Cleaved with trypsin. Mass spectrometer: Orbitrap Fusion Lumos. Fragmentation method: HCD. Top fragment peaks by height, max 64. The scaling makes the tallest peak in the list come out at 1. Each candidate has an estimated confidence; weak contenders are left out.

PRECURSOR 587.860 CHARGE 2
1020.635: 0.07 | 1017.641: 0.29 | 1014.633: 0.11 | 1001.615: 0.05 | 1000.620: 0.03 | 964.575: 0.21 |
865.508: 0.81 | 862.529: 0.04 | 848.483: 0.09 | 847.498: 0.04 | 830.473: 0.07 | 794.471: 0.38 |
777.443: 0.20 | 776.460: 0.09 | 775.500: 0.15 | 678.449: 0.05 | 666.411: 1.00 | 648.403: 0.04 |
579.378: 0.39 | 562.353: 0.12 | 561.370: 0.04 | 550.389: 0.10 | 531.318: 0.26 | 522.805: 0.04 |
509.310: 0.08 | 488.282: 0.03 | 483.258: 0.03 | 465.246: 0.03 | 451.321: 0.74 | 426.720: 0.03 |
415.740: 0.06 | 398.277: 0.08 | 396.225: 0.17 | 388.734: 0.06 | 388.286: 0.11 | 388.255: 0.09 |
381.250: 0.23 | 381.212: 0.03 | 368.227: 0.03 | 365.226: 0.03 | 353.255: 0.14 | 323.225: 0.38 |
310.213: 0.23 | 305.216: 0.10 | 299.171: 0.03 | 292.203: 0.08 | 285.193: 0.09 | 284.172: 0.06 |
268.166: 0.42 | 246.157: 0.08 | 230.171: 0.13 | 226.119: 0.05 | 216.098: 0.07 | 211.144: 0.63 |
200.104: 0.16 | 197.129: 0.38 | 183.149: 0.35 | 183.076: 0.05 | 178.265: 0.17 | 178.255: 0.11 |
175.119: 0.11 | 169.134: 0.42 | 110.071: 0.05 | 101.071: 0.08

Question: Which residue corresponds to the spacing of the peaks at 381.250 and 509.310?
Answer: The gap comes to 128.060. The residue that fits is glutamine (Q), residue mass 128.059.

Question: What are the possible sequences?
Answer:
1. LPVAQSQK[TMTpro] | high, 99%

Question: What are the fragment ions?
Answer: y3 666.411, y5 865.508, y1 451.321, b2 211.144, PV-28 internal 169.134, PVA internal 268.166, y2 579.378, y4 794.471, PV internal 197.129, a2 183.149, y7(2+) 531.318, b3 310.213, b4 381.250, y6 964.575, y4-17 777.443, PVAQ internal 396.225, AQ internal 200.104, a4 353.255, y2-17 562.353, intact tag 305.216, y4-18 776.460, y5-17 848.483, b5 509.310, immonium Q 101.071, b3-18 292.203, QS internal 216.098, y4-18(2+) 388.734, y7-17(2+) 522.805, y3-18 648.403, y5-18 847.498, y2-18 561.370, VAQ internal 299.171, PVAQS internal 483.258

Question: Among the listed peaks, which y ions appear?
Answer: y1, y2, y3, y4, y5, y6 and y7.